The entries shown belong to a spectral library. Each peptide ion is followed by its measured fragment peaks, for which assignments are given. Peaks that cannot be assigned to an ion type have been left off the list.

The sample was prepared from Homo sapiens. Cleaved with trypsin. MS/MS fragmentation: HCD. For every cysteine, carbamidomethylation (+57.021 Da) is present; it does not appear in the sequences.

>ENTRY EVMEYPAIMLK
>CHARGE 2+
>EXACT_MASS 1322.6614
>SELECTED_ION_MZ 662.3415
Peak m/z|Height|label
129.103|0.05|y1-H2O
130.087|0.04|y1-NH3
136.077|0.07|imm. Y
147.114|0.07|y1
169.098|0.27|int. PA
201.125|0.65|a2
211.109|0.08|b2-H2O
217.138|0.04|int. IM-CO
229.119|0.26|b2
233.098|0.08|int. ME-CO
243.082|0.08|int. ME-H2O
245.134|0.07|int. IM
260.199|0.07|y2
261.092|0.88|int. ME
282.183|0.31|int. PAI
342.151|0.33|b3-H2O
391.238|0.34|y3
413.225|0.31|int. PAIM
424.158|0.05|int. MEY
504.324|0.22|y4
526.308|0.09|int. PAIML
558.335|0.05|y5-NH3
575.364|0.06|y5
672.416|1.00|y6
835.482|0.50|y7
1095.562|0.14|y9
Posterior probability: 99%

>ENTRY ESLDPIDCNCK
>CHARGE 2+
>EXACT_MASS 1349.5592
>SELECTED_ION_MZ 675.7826
Peak m/z|Height|label
102.055|0.09|a1
129.102|0.11|y1-H2O
130.087|0.05|y1-NH3
147.113|0.10|y1
173.129|0.02|int. SL-CO
183.113|0.02|int. SL-H2O
183.149|0.13|int. PI-CO
189.087|0.06|a2
199.071|0.19|b2-H2O
201.124|0.05|int. SL
211.144|0.05|int. PI
217.082|0.10|b2
229.118|0.08|int. LD
307.144|0.05|y2
312.155|0.16|b3-H2O
316.149|0.03|int. SLD
326.172|0.05|int. LDP
404.158|0.02|y3-NH3
421.187|0.07|y3
427.180|0.09|b4-H2O
445.194|0.06|b4
453.694|0.23|y7++
581.216|0.16|y4
696.244|0.36|y5
809.329|0.12|y6
888.365|0.02|y7-H2O
889.351|0.07|y7-NH3
906.381|1.00|y7
1004.390|0.02|y8-NH3
1021.403|0.21|y8
1134.483|0.03|y9
Posterior probability: 90%

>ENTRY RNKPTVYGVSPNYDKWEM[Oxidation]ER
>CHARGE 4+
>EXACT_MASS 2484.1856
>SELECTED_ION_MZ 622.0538
Peak m/z|Height|label
136.076|0.73|imm. Y
175.118|0.31|y1
290.170|0.14|b5-H2O++
339.706|0.44|b6-H2O++
348.710|0.31|b6++
551.801|0.12|b10++
579.329|0.12|b5-H2O
580.239|0.13|y4
617.555|0.32|parent-H2O++++
617.804|0.31|parent-NH3++++
657.339|0.12|b12++
660.303|0.12|y10-CH4SO++
692.300|0.47|y10++
696.406|0.12|b6
735.822|0.73|y11++
766.321|0.38|y5
785.354|0.15|y12++
813.866|0.84|y13++
863.399|0.32|y14-CH4SO++
894.411|0.11|y6
895.398|1.00|y14++
Posterior probability: 99%

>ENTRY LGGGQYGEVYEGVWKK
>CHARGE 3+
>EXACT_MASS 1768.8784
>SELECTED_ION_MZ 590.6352
Peak m/z|Height|label
101.071|0.10|imm. Q
102.055|0.13|imm. E
129.102|0.42|y1-H2O
130.086|0.12|y1-NH3
136.076|0.57|imm. Y
143.118|0.31|a2
147.113|0.22|y1
159.091|0.14|imm. W
171.113|0.46|b2
186.088|0.14|int. GQ
187.072|0.12|int. GE
243.109|0.20|int. GGQ
265.119|0.12|int. YE-CO
275.208|0.15|y2
293.113|0.13|int. YE
315.182|0.14|int. WK
350.135|0.10|int. YGE
413.212|0.08|b5
461.288|0.30|y3
597.809|0.10|y10++
617.375|0.28|y5
679.345|0.29|y11++
734.861|0.12|y12-NH3++
735.359|0.12|y12-NH3++ 13C
746.417|0.37|y6
762.344|0.13|b8
800.398|0.25|y14++
820.395|0.13|y15-NH3++
828.906|0.84|y15++
829.405|1.00|y15++ 13C
909.485|0.49|y7
1008.555|0.19|y8
1137.585|0.10|y9
1194.618|0.43|y10
1357.678|0.20|y11
Posterior probability: 99%